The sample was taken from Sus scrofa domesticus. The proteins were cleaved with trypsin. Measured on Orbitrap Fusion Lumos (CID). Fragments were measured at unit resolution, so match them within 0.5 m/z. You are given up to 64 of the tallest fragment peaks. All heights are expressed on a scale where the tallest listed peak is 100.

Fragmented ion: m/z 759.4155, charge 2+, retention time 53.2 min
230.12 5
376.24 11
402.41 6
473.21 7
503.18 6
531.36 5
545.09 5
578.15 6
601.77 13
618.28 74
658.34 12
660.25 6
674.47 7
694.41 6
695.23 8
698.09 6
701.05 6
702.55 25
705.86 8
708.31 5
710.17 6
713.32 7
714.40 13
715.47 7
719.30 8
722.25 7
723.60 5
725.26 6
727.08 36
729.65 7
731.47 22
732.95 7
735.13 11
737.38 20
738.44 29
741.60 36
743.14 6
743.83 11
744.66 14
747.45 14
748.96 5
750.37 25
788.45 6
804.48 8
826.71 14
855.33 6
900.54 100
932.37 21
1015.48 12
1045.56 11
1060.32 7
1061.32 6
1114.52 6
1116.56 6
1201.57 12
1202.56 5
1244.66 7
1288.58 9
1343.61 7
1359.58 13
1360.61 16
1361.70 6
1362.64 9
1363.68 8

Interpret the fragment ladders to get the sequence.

A precursor at m/z 759.4155 with charge 2+ means a neutral mass of 1516.816 Da.

y-ion series, C-terminus onward, starting at 19.018 (water plus a proton):
y? 473.21: +454.19 = a gap consistent with K(+229.16) + P
y? 714.40: +241.19 = a gap consistent with L/I + Q
y? 900.54: +186.14 = W
y? 1015.48: +114.94 = D
y? 1114.52: +99.04 = V
y? 1201.57: +87.05 = S
The gap from the last y ion to the whole peptide (MH+) is 316.25, which corresponds to S with the terminal +229.16

b series, N-terminal residue first, counted from a proton (1.007):
b? 503.18: +502.17 = a gap consistent with C(+57.02) + L/I, or S + W, after taking off the terminal +229.16
b? 618.28: +115.10 = D
b? 804.48: +186.20 = W
b? 932.37: +127.89 = Q
b? 1045.56: +113.19 = L/I
b? 1116.56: +71.00 = A
b? 1244.66: +128.10 = Q
b? 1343.61: +98.95 = V
Step from the final b ion to the whole peptide (MH+ - H2O): 156.20 = R

The match is the peptide [TMT6plex]-SSVDWQIAQVR. Its calculated mass is 1516.820 Da. Caveat: nothing in these steps tells L from I.

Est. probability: 0.99
Ion assignments: 376.24: a2; 473.21: y4; 503.18: b3; 601.77: y10(2+); 618.28: b4; 714.40: y6; 715.47: y6 M+1; 750.37: parent-18(2+); 804.48: b5; 900.54: y7; 932.37: b6; 1015.48: y8; 1045.56: b7; 1114.52: y9; 1116.56: b8; 1201.57: y10; 1202.56: y10 M+1; 1244.66: b9; 1343.61: b10